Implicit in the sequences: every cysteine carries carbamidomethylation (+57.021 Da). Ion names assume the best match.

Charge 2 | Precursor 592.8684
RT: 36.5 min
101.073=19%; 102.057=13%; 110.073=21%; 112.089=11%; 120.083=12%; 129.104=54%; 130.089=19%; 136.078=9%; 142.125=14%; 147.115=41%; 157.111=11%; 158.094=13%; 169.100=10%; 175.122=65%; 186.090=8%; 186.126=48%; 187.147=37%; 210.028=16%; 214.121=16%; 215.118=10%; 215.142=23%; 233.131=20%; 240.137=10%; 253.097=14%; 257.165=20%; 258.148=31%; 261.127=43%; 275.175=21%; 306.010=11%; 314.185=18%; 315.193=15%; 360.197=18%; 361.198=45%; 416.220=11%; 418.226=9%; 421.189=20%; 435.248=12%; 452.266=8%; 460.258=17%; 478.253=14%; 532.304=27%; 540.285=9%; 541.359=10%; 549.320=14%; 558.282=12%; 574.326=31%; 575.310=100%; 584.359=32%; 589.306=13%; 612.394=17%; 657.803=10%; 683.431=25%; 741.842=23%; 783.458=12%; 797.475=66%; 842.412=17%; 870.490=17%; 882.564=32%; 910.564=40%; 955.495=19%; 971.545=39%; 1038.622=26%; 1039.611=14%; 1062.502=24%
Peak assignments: [(797.475, "b8+"), (129.104, "y1-H2O+"), (147.115, "y1+"), (910.564, "b9+"), (584.359, "precursor-NH3++"), (882.564, "a9+"), (258.148, "y2-NH3+"), (1038.622, "b10+"), (683.431, "b7+"), (275.175, "y2+"), (257.165, "b5++"), (101.073, "immonium Q"), (130.089, "y1-NH3+"), (612.394, "b6+"), (112.089, "immonium R-NH3")]
Candidate: RLGVSVANIQK [99%]
Modifications: none
Elemental formula: C51H93N17O15
Monoisotopic mass: 1183.7037 Da
Protein match: UDP-N-acetylmuramoyl-tripeptide--D-alanyl-D-alanine ligase (murF, A0A2X0PWY2)
Neutral mass: 1183.722 Da
Order not shown by the fragments: R1-S5

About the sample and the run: Experimental condition: material: bacterial cells; medium: meat simulation medium; time: exponential growth phase. The digestion used trypsin. The mass spectrometer used was Q Exactive HF-X, with HCD as the fragmentation method.